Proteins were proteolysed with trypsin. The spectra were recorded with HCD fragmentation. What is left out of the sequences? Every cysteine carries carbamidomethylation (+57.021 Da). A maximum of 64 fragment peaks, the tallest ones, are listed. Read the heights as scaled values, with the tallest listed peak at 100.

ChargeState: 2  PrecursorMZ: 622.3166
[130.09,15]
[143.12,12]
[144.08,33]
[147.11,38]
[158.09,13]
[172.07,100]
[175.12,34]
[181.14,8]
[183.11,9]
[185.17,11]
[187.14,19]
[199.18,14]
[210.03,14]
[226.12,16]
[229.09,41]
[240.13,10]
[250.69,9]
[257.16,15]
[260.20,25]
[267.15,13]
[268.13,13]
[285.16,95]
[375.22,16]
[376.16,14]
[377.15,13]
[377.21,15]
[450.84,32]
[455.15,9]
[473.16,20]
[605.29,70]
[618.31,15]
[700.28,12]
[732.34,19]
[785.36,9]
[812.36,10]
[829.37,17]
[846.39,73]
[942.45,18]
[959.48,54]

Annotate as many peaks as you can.
147.11: y(1)+ +K; 260.20: y(2)+ +I; 375.22: y(3)+ +D; 618.31: y(5)+ +NE; 732.34: y(6)+ +N; 846.39: y(7)+ +N; 959.48: y(8)+ +I; 172.07: b(2)+ +NG; 285.16: b(3)+ +L; 130.09: y(1)-NH3+; 829.37: y(7)-NH3+; 942.45: y(8)-NH3+; 267.15: b(3)-H2O+; 268.13: b(3)-NH3+; 144.08: a(2)+; 257.16: a(3)+; 229.09: internal NN; 473.16: internal NNED

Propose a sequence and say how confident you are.
NGLINNNEDIK
Estimated confidence: almost certain
Competing matches: none